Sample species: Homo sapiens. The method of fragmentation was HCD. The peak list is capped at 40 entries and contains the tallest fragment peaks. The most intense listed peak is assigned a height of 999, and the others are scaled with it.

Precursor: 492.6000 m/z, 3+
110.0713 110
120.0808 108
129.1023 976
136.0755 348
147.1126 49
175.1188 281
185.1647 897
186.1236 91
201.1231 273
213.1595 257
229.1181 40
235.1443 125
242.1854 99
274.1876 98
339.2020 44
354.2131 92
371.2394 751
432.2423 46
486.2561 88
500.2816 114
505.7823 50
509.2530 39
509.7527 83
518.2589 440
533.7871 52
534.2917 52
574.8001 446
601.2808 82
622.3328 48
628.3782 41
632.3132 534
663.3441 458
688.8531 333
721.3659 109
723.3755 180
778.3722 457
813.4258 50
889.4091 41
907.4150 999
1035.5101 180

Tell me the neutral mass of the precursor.
(m/z − 1.00728) × 3 = 1474.778 Da.

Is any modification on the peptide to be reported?
Affirmative: deamidation on Q6.

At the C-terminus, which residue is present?
Arginine [R].

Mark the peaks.
175.1188 y1+ +R, 274.1876 y2+ +V, 371.2394 y3+ +P, 186.1236 y3++, 500.2816 y4+ +E, 663.3441 y5+ +Y, 778.3722 y6+ +D, 907.4150 y7+ +Q[Deamidated], 1035.5101 y8+ +K, 518.2589 y8++, 574.8001 y9++ +L, 632.3132 y10++ +D, 688.8531 y11++ +L, 213.1595 b2+ +VL, 354.2131 y3-NH3+, 889.4091 y7-H2O+, 509.2530 y8-H2O++, 185.1647 a2+, 201.1231 LD-CO internal, 229.1181 LD internal, 242.1854 LK internal, 486.2561 DLKQ[Deamidated] internal, 136.0755 imm. Y

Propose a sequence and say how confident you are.
VLDLKQ[Deamidated]DYEPVR [good]

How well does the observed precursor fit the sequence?
That is an error of +7.7 ppm, since the calculated m/z is 492.5962.